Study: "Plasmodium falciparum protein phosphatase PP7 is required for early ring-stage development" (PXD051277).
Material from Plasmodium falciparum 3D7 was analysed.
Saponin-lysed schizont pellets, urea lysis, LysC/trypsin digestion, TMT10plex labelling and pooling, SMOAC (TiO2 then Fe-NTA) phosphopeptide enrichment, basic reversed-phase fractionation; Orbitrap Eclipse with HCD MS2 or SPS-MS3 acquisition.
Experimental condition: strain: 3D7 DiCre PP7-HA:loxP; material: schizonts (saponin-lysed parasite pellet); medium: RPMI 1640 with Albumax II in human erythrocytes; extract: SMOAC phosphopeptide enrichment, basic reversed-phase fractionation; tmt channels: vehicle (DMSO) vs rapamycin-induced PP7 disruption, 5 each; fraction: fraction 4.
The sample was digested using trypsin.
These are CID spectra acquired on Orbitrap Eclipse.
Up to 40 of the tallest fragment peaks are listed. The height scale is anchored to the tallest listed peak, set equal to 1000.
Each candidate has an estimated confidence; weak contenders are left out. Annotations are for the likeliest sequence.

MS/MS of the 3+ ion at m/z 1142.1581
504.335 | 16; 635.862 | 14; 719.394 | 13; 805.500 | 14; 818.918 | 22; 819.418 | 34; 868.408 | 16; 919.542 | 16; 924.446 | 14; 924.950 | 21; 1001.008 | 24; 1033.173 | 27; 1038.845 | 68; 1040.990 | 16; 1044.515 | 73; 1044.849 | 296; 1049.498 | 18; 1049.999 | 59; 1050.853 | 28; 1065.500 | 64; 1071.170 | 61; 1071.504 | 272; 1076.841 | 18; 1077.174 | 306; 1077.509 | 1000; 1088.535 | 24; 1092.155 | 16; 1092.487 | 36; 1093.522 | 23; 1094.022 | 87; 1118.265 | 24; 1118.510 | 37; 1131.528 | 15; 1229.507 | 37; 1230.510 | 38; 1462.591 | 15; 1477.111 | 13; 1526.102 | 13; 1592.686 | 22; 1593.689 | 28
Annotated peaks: 504.335 [y2], 805.500 [y5], 919.542 [y6], 719.394 [b4], 1229.507 [b8], 1592.686 [b11], 924.446 [y14-H3PO4++], 1049.498 [y16-H3PO4++], 1131.528 [b8-H3PO4], 924.950 [y14-H3PO4++ M+1], 1230.510 [b8 M+1], 1593.689 [b11 M+1]
Candidates, best first:
1. [TMT6plex]-DVFQNNS[Phospho]DSYIS[Phospho]S[Phospho]NDVNHNSTIQK[TMT6plex] | medium, 70%